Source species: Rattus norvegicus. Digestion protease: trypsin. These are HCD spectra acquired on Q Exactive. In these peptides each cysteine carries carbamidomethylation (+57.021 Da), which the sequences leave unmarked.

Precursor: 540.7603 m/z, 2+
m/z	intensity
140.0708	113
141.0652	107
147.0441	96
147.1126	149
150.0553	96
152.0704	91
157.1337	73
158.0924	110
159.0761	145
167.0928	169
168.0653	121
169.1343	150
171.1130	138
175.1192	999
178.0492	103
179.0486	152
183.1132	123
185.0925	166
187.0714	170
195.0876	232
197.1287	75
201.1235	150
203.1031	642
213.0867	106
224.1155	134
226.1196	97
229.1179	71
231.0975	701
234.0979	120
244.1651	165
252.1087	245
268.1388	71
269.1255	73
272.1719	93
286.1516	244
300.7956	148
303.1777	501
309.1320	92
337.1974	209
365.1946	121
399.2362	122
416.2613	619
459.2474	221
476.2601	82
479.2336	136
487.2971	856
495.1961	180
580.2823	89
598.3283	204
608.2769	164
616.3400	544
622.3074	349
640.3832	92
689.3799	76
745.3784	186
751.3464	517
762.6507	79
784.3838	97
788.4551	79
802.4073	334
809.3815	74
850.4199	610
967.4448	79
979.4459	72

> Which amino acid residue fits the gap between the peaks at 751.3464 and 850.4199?
Gap: 99.0735 | Match: valine (V) | Residue mass: 99.0684

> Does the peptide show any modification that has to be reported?
No, none to report.

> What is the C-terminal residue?
That is arginine (R).

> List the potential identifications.
TEVEYFHR
Reliability: almost certain, 99%

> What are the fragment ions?
175.1192 [y1], 231.0975 [b2], 203.1031 [a2], 850.4199 [y6], 751.3464 [y5], 622.3074 [y4], 459.2474 [y3], 158.0924 [y1-NH3], 213.0867 [b2-H2O], 979.4459 [y7]

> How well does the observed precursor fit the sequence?
With a calculated m/z of 540.7591, the error comes to +2.3 ppm.